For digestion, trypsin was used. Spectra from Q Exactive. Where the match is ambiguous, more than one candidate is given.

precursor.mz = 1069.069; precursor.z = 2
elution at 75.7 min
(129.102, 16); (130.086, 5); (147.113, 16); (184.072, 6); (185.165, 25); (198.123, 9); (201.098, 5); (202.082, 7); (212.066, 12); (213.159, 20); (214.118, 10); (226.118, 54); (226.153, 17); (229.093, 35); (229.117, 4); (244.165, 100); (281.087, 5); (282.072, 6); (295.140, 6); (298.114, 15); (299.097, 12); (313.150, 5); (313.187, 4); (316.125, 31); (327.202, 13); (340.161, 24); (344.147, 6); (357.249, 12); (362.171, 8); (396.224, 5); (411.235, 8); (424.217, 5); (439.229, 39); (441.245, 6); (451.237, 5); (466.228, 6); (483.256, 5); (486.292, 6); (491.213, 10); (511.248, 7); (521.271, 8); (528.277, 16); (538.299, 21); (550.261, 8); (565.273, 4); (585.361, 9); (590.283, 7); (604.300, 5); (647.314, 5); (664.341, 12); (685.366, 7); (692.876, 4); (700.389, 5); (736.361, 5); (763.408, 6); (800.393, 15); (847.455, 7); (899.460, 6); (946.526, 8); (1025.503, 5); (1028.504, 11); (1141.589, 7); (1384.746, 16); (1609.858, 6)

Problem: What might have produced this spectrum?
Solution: LVNNSPQPQNVVFDVEIPK 99%

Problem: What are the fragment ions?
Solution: 147.113 y1, 244.165 y2, 357.249 y3, 486.292 y4, 585.361 y5, 700.389 y6, 847.455 y7, 946.526 y8, 1384.746 y12, 692.876 y12^2, 1609.858 y14, 213.159 b2, 327.202 b3, 441.245 b4, 528.277 b5, 129.102 y1-H2O, 130.086 y1-NH3, 226.153 y2-H2O, 424.217 b4-NH3, 511.248 b5-NH3, 736.361 b7-NH3, 185.165 a2, 295.140 internal SPQ-H2O, 298.114 internal NNS-H2O, 313.150 internal SPQ, 313.187 internal NVV, 316.125 internal NNS, 340.161 internal PQN, 344.147 internal DVE, 362.171 internal VFD, 439.229 internal PQNV, 491.213 internal FDVE, 538.299 internal PQNVV, 565.273 internal PQPQN, 664.341 internal PQPQNV, 685.366 internal PQNVVF

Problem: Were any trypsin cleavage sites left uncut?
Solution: No missed sites.

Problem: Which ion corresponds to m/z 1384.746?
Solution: The m/z 1384.746 peak is y12, meaning the last 12 residues (PQNVVFDVEIPK), charge 1+.

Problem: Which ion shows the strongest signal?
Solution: m/z 244.165 is identified as y2, representing the last 2 residues (PK), charge 1+.

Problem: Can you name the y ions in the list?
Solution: y1, y2, y3, y4, y5, y6, y7, y8, y12 and y14.